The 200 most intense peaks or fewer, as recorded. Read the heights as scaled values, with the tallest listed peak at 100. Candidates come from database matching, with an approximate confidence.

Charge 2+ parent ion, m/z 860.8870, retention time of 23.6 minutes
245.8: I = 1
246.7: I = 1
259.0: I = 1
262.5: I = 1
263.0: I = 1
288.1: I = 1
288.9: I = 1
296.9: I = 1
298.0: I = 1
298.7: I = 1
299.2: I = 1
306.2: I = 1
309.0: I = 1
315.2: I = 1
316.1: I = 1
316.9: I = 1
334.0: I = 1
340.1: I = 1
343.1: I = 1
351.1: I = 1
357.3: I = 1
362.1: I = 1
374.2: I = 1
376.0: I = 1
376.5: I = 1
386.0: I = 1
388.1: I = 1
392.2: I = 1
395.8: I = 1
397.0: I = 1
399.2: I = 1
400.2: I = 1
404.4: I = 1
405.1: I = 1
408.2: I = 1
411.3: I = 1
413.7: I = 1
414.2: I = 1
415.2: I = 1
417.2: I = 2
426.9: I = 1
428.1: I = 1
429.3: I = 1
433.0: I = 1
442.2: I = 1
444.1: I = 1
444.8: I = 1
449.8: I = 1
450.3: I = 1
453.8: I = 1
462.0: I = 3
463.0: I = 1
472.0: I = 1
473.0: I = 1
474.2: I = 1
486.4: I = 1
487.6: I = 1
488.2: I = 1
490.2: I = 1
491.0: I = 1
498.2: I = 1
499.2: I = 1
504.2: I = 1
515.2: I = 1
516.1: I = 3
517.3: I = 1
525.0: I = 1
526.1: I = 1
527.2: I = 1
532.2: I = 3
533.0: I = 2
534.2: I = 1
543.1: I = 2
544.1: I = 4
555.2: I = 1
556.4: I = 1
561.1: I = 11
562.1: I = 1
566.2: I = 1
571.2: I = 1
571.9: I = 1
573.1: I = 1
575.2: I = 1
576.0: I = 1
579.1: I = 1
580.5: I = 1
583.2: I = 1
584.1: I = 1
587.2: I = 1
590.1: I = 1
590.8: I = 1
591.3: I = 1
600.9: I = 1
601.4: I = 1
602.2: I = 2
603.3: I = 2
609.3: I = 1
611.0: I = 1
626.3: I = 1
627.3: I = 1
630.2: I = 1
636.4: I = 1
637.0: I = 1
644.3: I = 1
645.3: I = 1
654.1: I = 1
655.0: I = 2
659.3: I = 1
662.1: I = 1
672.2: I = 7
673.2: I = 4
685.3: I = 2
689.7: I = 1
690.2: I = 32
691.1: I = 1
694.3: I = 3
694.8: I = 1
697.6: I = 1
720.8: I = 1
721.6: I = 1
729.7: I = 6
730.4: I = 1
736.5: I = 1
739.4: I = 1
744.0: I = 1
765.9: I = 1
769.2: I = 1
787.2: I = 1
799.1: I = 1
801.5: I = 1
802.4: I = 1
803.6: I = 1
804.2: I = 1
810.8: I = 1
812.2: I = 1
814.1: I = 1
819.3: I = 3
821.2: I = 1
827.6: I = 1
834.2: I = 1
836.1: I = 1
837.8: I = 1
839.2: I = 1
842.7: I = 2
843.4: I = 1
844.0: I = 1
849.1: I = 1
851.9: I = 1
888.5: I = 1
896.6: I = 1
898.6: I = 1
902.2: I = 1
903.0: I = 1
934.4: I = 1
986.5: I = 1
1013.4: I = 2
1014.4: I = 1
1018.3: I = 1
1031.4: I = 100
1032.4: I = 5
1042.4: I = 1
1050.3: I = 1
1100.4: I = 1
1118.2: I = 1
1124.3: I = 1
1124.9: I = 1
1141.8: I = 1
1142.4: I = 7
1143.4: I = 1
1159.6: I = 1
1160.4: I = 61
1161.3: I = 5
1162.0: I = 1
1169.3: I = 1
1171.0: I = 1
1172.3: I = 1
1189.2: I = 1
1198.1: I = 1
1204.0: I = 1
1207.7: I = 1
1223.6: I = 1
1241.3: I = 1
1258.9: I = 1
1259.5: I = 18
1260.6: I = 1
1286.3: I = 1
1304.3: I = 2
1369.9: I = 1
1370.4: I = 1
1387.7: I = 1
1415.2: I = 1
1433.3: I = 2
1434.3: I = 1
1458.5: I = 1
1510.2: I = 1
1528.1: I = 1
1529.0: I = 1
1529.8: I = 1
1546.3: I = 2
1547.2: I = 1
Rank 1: FDAQVEPDESADELR
Est. probability: 99%
Modifications: none
Formula: C72H109N19O30
Calculated monoisotopic mass: 1719.7588 Da
Explained intensity: 78%
Bonds covered: 9 of 14
Organism: Halobacterium salinarum
Precursor neutral mass: 1719.759 Da
Identified fragments:
- 417.2: y3
- 532.2: y4
- 603.3: y5
- 819.3: y7
- 1031.4: y9
- 516.1: y9(2+)
- 1160.4: y10
- 1259.5: y11
- 694.3: y12(2+)
- 729.7: y13(2+)
- 462.0: b4
- 561.1: b5
- 1142.4: y10-H2O
- 543.1: b5-H2O
- 544.1: b5-NH3
- 672.2: b6-H2O
- 690.2: b6 or y6
- 463.0: b4 isotope
- 562.1: b5 isotope
- 1032.4: y9 isotope
- 1143.4: y10-H2O isotope
- 1161.3: y10 isotope
- 1260.6: y11 isotope

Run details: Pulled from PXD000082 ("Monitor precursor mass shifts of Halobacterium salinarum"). Species in the dataset: Halobacterium salinarum and Homo sapiens. Conditions of this sample: strain: NRC-1; material: gas vesicle-depleted cell lysate; medium: complex Halobacterium medium with trace metals (CM+). Enzyme: trypsin. Fragmentation by CID; spectra measured on LTQ Orbitrap. Fragment m/z values are accurate only to about 0.5.